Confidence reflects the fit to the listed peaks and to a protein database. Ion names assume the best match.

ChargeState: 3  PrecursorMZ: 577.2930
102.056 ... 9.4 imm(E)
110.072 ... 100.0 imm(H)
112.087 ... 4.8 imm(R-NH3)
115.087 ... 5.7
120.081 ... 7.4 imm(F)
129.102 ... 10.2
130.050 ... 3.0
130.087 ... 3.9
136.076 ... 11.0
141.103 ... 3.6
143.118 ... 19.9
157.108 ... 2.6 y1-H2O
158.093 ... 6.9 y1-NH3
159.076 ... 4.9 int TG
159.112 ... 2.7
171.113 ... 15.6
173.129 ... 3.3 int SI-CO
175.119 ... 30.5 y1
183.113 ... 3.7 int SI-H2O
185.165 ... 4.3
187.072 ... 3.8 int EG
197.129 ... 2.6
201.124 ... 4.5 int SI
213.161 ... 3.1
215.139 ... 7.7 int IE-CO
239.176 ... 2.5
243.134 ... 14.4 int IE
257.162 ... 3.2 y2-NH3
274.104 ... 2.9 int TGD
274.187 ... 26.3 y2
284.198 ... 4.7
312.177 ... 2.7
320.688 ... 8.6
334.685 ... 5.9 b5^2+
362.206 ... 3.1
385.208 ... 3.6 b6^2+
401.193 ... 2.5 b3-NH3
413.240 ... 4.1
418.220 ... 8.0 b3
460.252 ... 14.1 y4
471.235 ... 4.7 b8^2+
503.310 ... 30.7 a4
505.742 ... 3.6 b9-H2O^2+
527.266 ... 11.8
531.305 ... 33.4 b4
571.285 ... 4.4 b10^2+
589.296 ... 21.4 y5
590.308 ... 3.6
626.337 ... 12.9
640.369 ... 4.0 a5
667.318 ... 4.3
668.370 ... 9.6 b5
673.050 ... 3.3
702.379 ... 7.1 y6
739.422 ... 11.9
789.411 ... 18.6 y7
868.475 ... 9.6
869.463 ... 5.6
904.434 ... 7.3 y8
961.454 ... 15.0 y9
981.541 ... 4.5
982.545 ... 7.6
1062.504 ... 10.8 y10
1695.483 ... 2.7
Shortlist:
* RFNLHTGDSIEGEVR - confident, 99%
Modifications: none | Chemical formula: C73H116N24O25 | Monoisotopic mass: 1728.8543 Da | Share of listed intensity explained: 70% | Bonds covered: 11 of 14 | Species: Bordetella bronchiseptica | Residues whose order the peaks leave open: R1-N3, G12-E13

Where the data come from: Species sampled: Bordetella bronchiseptica. The peptides come from proteins digested with trypsin. The spectra were recorded on Q Exactive.